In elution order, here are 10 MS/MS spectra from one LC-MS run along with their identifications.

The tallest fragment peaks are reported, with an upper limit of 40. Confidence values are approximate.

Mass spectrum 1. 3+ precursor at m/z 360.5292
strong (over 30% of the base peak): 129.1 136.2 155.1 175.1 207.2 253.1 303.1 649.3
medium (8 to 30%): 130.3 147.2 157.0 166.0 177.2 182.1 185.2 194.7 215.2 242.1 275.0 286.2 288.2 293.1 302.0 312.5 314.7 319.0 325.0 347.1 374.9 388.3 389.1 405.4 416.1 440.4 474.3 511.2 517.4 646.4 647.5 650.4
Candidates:
#1 QAAYEELKK	secure, 99%
Modified residues: none | Protein match: UTP--glucose-1-phosphate uridylyltransferase (galU, A0A2N9AP30) | Order taken from the database: Q1-A3, L7-K8
Peak annotations:
129.1: y1-H2O+
136.2: immonium Y
253.1: b3-H2O+
182.1: b2-H2O+
388.3: y3+
147.2: y1+
405.4: y6++
517.4: y4+
194.7: y3++
646.4: y5+

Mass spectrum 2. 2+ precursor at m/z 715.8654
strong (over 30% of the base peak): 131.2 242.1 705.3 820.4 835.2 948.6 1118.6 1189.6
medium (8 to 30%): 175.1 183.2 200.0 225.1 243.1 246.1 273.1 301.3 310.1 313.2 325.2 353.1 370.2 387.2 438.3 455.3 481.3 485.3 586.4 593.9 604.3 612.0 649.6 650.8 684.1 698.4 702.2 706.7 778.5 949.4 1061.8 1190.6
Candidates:
#1 LQAGLQDTTEQAR	secure, 99%
Modified residues: none | Order taken from the database: L1-Q2, T9-Q11
Peak annotations:
242.1: b2+
1189.6: y11+
948.6: y8+
1118.6: y10+
820.4: y7+
705.3: y6+
1190.6: y11+ iso1
698.4: a7+
706.7: parent-H2O++
586.4: y5-H2O+ or y11-H2O++
225.1: b2-NH3+
370.2: b4+
604.3: y5+
313.2: b3+
353.1: b4-NH3+ or y6++
175.1: y1+
246.1: y2+
949.4: y8+ iso1
485.3: y4-H2O+
455.3: a5+

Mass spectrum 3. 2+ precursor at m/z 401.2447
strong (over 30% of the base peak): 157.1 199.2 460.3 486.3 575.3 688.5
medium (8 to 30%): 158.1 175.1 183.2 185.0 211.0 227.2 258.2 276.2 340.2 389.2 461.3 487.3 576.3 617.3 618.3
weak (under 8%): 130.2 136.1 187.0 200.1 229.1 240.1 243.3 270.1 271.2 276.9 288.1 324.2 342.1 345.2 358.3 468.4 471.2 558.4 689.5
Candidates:
#1 LLDATLR	secure, 99%
Modified residues: none | Protein match: Methylenetetrahydrofolate--tRNA-(uracil-5-)-methyltransferase TrmFO (trmFO, A9VXT4) | Order taken from the database: T5-L6
Peak annotations:
575.3: y5+
199.2: a2+
460.3: y4+
157.1: y1-H2O+
688.5: y6+
175.1: y1+
576.3: y5+ iso1
227.2: b2+
389.2: y3+
461.3: y4+ iso1
271.2: y2-NH3+
342.1: b3+
689.5: y6+ iso1
324.2: b3-H2O+

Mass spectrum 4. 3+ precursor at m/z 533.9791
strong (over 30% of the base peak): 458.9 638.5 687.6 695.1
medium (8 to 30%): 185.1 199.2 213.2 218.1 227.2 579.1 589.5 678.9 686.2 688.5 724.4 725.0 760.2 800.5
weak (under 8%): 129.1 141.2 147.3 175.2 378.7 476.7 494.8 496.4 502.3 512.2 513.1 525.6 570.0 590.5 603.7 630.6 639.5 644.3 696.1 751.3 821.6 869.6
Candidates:
#1 LLPALSHLHTALDAK	probable, 90%
Modified residues: none | Protein match: Fumarate hydratase class II (fumC, A0AAX3W8Y6) | Order taken from the database: A4-D13
Peak annotations:
687.6: y13++
458.9: y13+++
638.5: y12++
199.2: a2+
218.1: y2+
227.2: b2+
129.1: y1-H2O+
147.3: y1+

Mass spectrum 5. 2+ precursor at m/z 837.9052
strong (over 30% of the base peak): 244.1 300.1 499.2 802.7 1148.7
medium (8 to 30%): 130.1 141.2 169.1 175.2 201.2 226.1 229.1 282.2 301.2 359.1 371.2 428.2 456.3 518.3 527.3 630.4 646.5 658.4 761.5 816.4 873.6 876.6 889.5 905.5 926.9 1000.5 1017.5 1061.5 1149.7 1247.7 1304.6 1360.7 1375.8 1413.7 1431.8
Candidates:
#1 APMAGVMQQMGLTDPK	secure, 99%
Modified residues: none | Order taken from the database: G11-T13, P15-K16
Peak annotations:
244.1: y2+
1148.7: y10+
300.1: b3+
499.2: a6+
802.7: y15++
630.4: y6+
428.2: b5+
141.2: a2+
1304.6: y12+
282.2: b3-H2O+
889.5: y8+
1017.5: y9+
371.2: b4+
1375.8: y13+
1431.8: b14+
226.1: y2-H2O+
527.3: b6+
169.1: b2+
130.1: y1-NH3+
1149.7: y10+ iso1
1247.7: y11+
359.1: y3+
658.4: b7+
1000.5: y9-NH3+
761.5: y7+
1413.7: b14-H2O+

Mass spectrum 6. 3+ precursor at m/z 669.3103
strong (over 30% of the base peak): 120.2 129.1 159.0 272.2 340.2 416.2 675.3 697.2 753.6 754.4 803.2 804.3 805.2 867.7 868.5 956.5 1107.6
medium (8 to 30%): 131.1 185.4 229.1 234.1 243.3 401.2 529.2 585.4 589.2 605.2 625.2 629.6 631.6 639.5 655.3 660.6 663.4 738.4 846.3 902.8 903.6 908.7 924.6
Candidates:
#1 DSHLGEMEGFVEFHMLK	secure, 99%
Modified residues: none | Protein match: Antibiotic biosynthesis monooxygenase (BK022_06190, A0A1S1P6U2) | Order taken from the database: D1-S2, L4-E6, M7-E8, F13-K17
Peak annotations:
804.3: y6+
120.2: immonium F
956.5: b9+
129.1: y1-H2O+
805.2: y6+ iso1
675.3: y5+
340.2: b3+
1107.6: y9+
639.5: b6+
243.3: y2-NH3+
903.6: y7+
663.4: parent-H2O+++
902.8: y15++

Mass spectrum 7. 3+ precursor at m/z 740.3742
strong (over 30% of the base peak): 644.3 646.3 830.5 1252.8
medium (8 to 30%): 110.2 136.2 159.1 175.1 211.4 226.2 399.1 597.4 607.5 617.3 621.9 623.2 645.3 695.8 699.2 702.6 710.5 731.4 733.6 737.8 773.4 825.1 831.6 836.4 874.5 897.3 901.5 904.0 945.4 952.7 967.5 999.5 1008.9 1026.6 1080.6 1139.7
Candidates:
#1 LGLDHVDLYLIHWPC(cam)PDR	probable, 90%
Modified residues: carbamidomethylation on C15 | Order taken from the database: L1-L3, D4-Y9, P14-D17
Peak annotations:
644.3: y5+
830.5: y6+
1252.8: b11+
646.3: y15+++
1139.7: b10+
110.2: immonium H
645.3: y5+ iso1
1026.6: b9+
967.5: y7+
159.1: immonium W
1080.6: y8+
175.1: y1+
597.4: y9++
136.2: immonium Y
695.8: b12++
831.6: y6+ iso1
617.3: b6-H2O+

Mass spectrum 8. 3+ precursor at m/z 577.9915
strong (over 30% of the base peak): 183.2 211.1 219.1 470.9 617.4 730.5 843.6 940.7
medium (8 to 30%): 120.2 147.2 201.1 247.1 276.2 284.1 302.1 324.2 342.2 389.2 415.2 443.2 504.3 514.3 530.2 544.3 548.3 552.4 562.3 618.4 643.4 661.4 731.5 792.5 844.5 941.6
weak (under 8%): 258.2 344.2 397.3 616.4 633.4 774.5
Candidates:
#1 FVAETLMPLILDLEK	secure, 99%
Modified residues: none | Protein match: Tryptophan synthase beta chain (trpB, B7L1H4) | Order taken from the database: F1-V2, A3-T5
Peak annotations:
940.7: y8+
470.9: y8++
730.5: y6+
617.4: y5+
843.6: y7+
219.1: a2+
941.6: y8+ iso1
643.4: y11++ or b6-H2O+
661.4: b6+
504.3: y4+
389.2: y3+
731.5: y6+ iso1
247.1: b2+
792.5: b7+
618.4: y5+ iso1
530.2: b5-H2O+
548.3: b5+
844.5: y7+ iso1
276.2: y2+
147.2: y1+
774.5: b7-H2O+
258.2: y2-H2O+
633.4: a6+

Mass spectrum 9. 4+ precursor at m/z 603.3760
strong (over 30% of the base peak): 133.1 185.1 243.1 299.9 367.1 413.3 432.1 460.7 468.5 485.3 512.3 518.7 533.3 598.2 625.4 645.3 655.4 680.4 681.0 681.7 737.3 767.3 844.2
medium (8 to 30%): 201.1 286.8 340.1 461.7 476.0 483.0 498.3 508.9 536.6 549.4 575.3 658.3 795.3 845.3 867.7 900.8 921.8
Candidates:
#1 IVDLALVTILAGGHGLLVGLPGLAK	probable, 90%
Modified residues: none | Order taken from the database: I1-A5, T8-I9, G12-L16, L17-V18, P21-K25
Peak annotations:
645.3: y14++
485.3: y5+
655.4: y7+
512.3: b5+
243.1: y5++
844.2: y18++
299.9: y6++
680.4: y15++
737.3: y16++
625.4: b6+
185.1: a2+
867.7: y9+
201.1: y2-NH3+

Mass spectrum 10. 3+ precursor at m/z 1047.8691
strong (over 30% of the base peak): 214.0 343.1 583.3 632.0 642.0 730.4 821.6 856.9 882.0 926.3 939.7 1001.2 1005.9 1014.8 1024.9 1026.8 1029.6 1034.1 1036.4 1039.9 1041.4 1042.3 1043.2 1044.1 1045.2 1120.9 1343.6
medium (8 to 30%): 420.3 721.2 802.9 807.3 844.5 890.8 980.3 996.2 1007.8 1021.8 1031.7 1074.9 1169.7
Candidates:
#1 VNELTTEDIVKLVEVDGEEWLFYTATK	probable, 90%
Modified residues: none | Order taken from the database: V1-N2, T5-D8, I9-V10, K11-V13, E14-E19, W20-L21, T24-K27
Peak annotations:
730.4: y6+
1042.3: parent-H2O+++
1014.8: y17++
343.1: b3+
214.0: b2+
583.3: y5+
1029.6: y8+
1120.9: y19++
1343.6: y23++
844.5: y14++
420.3: y4+

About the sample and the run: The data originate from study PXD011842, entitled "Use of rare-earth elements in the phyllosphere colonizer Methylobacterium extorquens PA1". The sample was taken from Methylorubrum extorquens PA1. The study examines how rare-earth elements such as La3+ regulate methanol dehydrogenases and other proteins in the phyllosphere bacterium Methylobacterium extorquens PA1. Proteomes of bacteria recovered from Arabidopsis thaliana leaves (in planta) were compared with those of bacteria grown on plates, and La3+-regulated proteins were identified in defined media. The enzyme used for digestion was trypsin. Acquisition details: instrument Orbitrap Fusion, fragmentation HCD. Fragments were measured at unit resolution, so match them within 0.5 m/z.